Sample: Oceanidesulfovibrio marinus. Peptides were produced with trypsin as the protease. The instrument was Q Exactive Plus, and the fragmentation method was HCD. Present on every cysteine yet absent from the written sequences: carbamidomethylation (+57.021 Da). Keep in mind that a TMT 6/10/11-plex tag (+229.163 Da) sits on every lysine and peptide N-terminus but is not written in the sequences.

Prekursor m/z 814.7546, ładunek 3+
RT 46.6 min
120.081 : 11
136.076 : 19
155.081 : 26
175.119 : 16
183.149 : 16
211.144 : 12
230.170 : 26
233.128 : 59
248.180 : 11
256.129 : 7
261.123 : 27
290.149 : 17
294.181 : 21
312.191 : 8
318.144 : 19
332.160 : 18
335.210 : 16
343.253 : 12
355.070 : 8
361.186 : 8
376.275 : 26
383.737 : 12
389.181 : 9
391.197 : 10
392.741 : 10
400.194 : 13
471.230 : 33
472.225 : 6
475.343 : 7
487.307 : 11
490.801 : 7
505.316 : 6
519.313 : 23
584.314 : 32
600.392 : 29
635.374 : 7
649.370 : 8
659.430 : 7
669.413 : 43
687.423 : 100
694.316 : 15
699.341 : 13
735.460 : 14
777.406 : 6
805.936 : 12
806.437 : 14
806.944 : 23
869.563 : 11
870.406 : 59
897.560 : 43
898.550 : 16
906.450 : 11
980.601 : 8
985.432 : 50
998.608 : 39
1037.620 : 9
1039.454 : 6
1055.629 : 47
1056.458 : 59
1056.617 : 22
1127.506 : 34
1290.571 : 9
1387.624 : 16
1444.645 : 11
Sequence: IGSLSPLTGPYAADGNDIAN[Ammonia-loss]GAR
Probability correct: 0.70
Neutral mass: 2441.242 Da
Fragment assignments: 175.119 = y1; 400.194 = y4; 471.230 = y5; 584.314 = y6; 699.341 = y7; 870.406 = y9; 985.432 = y10; 1127.506 = y12; 1290.571 = y13; 1387.624 = y14; 694.316 = y14^2; 1444.645 = y15; 343.253 = b1; 487.307 = b3; 600.392 = b4; 687.423 = b5; 897.560 = b7; 998.608 = b8; 1055.629 = b9; 669.413 = b5-H2O; 980.601 = b8-H2O; 1037.620 = b9-H2O; 659.430 = a5; 869.563 = a7; 155.081 = GP internal; 183.149 = PL-CO internal; 211.144 = PL internal; 233.128 = PY-CO internal; 256.129 = TGP internal; 261.123 = PY internal; 294.181 = PLT-H2O internal; 312.191 = PLT internal; 318.144 = GPY internal; 332.160 = PYA internal; 389.181 = GPYA internal; 136.076 = imm Y; 230.170 = whole tag